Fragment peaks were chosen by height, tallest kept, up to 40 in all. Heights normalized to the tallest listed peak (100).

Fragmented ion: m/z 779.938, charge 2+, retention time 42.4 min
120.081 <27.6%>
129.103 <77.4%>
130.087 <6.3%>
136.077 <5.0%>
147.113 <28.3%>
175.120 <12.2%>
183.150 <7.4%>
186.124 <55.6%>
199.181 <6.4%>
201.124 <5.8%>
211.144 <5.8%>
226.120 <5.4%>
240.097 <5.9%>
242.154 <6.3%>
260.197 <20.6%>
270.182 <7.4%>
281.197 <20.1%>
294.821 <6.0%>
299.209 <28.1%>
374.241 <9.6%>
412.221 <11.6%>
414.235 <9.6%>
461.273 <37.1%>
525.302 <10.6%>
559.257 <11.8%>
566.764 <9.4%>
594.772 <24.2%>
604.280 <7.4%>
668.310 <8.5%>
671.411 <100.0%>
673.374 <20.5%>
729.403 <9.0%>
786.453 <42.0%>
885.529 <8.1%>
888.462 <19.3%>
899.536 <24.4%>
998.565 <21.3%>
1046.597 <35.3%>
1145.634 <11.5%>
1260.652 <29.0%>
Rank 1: GKIDFNNVPISNIK, 0.99
Chemical formula: C70H115N19O21 | Calculated monoisotopic mass: 1557.8515 Da | Intensity explained: 68% | Bonds covered: 9 of 13 | Observed mass: 1557.861 Da | Order not shown by the fragments: G1-K2, N6-V8, P9-I10
Marked peaks: 120.081: imm F | 129.103: y(1)-H2O | 130.087: y(1)-NH3 | 147.113: y(1) | 183.150: int. PI-CO | 186.124: b(2) | 201.124: int. IS | 211.144: int. PI | 260.197: y(2) | 281.197: b(3)-H2O | 299.209: b(3) | 374.241: y(3) | 412.221: int. PISN | 414.235: b(4) | 461.273: y(4) | 525.302: int. PISNI | 671.411: y(6) | 888.462: b(8) | 998.565: y(9) | 1145.634: y(10) | 1260.652: y(11)

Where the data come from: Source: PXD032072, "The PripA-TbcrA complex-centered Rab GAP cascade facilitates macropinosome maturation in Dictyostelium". The specimen is from Dictyostelium discoideum. The proteins had been digested by trypsin. Instrument and fragmentation method: Q Exactive, HCD.